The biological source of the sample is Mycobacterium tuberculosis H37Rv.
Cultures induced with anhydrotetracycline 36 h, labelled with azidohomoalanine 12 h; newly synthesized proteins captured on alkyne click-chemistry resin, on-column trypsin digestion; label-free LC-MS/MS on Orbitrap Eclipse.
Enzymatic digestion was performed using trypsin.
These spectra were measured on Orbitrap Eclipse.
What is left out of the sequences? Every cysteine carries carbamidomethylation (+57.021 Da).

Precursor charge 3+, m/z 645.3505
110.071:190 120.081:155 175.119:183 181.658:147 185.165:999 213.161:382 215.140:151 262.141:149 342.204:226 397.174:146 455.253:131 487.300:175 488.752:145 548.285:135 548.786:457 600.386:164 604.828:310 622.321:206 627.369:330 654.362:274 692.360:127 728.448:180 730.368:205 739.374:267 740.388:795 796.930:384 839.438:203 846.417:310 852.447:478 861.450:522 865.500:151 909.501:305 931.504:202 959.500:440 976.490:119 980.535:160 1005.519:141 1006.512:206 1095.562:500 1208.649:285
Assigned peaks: {"y1 +R": 175.119, "y4 +AQL": 487.300, "y5 +L": 600.386, "y6 +Q": 728.448, "y7 +H": 865.500, "y8 +D": 980.535, "y9 +D": 1095.562, "y9^2": 548.285, "y10 +I": 1208.649, "y10^2": 604.828, "y11^2 +V": 654.362, "y13^2 +GD": 740.388, "y14^2 +L": 796.930, "y15^2 +E": 861.450, "b2 +IV": 213.161, "b3 +E": 342.204, "y15-H2O^2": 852.447, "a2": 185.165, "imm H": 110.071}
Call: IVELGDVIDDHQLAQLR
Match confidence: very strong
Modified residues: none; Formula: C84H140N24O28; Error: +1.4 ppm; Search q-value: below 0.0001; Protein match: Heat-inducible transcription repressor HrcA (hrcA, P9WMK3); Location: 163-179; Neutral mass: 1933.030 Da; Order taken from the database: I1-V2, G5-D6, A14-L16
Likely interfering peptide: RQEDFIGIHFFSPVDK (3+, m/z 645.66): y2 262.141, y7 839.438, b7 846.417, b8 959.500, y8 976.490